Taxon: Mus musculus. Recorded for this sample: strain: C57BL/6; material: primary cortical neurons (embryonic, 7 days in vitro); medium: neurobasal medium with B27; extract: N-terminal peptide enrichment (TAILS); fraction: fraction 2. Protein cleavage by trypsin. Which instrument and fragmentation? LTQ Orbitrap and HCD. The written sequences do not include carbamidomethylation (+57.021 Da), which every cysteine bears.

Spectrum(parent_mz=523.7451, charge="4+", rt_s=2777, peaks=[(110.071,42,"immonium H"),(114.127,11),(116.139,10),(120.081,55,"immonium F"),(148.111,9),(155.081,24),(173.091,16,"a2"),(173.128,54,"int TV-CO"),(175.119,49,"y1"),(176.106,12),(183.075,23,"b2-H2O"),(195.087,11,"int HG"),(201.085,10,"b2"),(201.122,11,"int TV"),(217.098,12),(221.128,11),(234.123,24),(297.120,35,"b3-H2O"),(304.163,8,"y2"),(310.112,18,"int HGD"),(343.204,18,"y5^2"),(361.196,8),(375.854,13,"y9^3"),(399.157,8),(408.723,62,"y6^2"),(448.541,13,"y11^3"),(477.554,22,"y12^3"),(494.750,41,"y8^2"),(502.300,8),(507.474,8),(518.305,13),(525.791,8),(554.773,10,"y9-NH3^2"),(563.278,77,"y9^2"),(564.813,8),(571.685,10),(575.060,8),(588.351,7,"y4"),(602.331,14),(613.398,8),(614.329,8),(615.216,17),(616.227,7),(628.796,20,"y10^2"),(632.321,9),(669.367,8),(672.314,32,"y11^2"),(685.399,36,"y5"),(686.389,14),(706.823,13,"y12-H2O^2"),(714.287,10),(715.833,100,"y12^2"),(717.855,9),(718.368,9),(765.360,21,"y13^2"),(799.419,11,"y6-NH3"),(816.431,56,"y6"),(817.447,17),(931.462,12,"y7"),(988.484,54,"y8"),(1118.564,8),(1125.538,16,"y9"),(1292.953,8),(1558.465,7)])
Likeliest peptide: EANFTVSSMHGDMPQK[Dimethyl]ER
ID confidence: probable, 85%
Alternatives: none in contention
Modifications: dimethylation on K16; Molecular formula: C87H138N26O30S2; Mass error: -0.0 ppm; Intensity explained: 74%; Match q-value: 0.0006; Measured neutral mass: 2090.951 Da; Order taken from the database: E1-A2, N3-T5, Q15-K16